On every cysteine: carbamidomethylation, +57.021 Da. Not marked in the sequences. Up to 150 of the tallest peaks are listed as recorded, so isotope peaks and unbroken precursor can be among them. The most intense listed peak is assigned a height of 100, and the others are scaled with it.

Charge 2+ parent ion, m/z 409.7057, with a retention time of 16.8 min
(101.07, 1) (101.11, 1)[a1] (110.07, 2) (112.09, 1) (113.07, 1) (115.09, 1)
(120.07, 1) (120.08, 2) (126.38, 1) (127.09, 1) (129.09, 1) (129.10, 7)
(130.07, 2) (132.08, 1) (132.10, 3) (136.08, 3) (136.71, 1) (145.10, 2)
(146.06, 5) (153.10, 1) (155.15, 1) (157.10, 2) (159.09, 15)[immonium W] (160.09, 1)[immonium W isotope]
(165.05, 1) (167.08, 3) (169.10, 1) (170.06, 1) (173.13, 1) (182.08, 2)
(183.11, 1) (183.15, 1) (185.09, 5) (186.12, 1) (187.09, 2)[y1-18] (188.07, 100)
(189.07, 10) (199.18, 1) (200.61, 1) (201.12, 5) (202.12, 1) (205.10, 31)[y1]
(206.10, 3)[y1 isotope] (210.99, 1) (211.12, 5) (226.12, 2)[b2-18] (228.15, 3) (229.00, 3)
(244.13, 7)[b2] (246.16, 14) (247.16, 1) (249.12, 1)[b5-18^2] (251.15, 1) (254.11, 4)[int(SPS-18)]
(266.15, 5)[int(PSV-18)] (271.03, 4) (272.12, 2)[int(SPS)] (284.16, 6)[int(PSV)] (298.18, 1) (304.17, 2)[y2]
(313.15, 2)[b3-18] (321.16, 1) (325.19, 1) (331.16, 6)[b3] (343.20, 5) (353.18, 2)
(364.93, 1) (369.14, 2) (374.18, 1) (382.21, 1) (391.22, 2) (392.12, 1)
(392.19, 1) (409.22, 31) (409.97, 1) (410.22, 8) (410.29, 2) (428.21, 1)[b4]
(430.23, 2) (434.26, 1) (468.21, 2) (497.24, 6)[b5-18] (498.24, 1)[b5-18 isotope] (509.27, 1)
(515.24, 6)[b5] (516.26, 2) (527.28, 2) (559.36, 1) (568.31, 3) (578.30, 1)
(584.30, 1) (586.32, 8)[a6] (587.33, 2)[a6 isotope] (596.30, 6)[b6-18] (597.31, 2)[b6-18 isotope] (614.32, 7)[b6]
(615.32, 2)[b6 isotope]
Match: KDSPSVW (firm)
Precursor mass error: -0.2 ppm
Explained intensity: 31%
Cleavages seen: 5 of 6
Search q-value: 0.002
Observed mass: 817.397 Da

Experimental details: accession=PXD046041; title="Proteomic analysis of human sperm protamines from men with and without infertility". organism=Homo sapiens. Hypotonic sperm lysis, reduction/alkylation, HCl acid extraction and TCA precipitation of protamines; SDS-PAGE protamine 1/2 bands digested with trypsin, chymotrypsin or elastase; nanoLC C18 30 min gradient, Orbitrap Fusion Lumos data-dependent MS/MS. Digestion protease: chymotrypsin. The peptides were measured on Orbitrap Fusion Lumos.